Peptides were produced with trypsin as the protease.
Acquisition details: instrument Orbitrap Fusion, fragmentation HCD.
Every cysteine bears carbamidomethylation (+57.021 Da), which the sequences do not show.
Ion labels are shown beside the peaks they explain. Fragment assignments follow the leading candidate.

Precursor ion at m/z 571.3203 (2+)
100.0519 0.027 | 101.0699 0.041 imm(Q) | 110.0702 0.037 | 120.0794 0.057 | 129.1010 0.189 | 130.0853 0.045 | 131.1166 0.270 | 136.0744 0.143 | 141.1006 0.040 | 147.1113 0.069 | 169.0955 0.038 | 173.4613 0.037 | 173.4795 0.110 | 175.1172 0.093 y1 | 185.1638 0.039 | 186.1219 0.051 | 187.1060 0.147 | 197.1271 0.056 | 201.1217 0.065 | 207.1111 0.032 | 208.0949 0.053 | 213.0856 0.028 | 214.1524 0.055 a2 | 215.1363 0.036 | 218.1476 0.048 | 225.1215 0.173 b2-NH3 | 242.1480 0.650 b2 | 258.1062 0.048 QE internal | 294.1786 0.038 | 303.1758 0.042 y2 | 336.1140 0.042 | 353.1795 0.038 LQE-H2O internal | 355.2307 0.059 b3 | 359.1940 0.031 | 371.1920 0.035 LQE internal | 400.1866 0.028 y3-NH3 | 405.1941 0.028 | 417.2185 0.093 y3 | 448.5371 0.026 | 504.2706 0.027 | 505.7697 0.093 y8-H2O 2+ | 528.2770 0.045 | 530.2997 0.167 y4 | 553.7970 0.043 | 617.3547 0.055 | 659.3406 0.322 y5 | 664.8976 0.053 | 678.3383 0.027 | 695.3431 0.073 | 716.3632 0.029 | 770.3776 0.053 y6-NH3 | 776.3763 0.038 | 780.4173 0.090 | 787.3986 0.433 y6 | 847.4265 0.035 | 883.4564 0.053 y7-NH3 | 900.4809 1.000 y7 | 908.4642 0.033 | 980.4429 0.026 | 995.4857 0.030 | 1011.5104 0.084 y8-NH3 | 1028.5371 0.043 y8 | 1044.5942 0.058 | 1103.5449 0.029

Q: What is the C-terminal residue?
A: R (arginine).

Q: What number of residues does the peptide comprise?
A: Residues: 9.

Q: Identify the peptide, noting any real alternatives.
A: LQLQELNQR
Assignment confidence: firm, 99%

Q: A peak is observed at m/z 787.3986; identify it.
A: At m/z 787.3986 the ion is y6, which denotes the last 6 residues (QELNQR), charge 1+.

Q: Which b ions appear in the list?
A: b2 and b3.